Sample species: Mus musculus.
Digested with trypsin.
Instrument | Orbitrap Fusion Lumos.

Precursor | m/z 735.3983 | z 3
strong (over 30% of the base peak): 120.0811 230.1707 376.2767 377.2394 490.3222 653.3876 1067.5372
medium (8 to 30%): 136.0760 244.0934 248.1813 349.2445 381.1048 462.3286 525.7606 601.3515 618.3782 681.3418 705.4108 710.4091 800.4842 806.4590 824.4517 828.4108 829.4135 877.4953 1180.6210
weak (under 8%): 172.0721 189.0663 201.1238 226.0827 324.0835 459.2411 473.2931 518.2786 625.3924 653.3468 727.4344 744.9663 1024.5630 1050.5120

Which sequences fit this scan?
(tmt)-FIYGNQDLFATSQNK(tmt) - almost certain, 99%

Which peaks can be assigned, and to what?
120.0811 F immonium; 136.0760 Y immonium; 172.0721 int(GN); 230.1707 whole tag; 244.0934 int(QD); 349.2445 a1; 376.2767 y1; 377.2394 b1; 462.3286 a2; 473.2931 y2-NH3; 490.3222 b2; 601.3515 y3-NH3; 618.3782 y3; 625.3924 a3; 653.3876 b3; 705.4108 y4; 710.4091 b4; 806.4590 y5; 824.4517 b5; 877.4953 y6; 1024.5630 y7; 1050.5120 b7-NH3; 1067.5372 b7; 1180.6210 b8

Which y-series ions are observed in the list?
y1, y3, y4, y5, y6 and y7.

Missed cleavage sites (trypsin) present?
None present.

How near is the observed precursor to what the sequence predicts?
Calculated m/z: 735.3966; error: +2.3 ppm.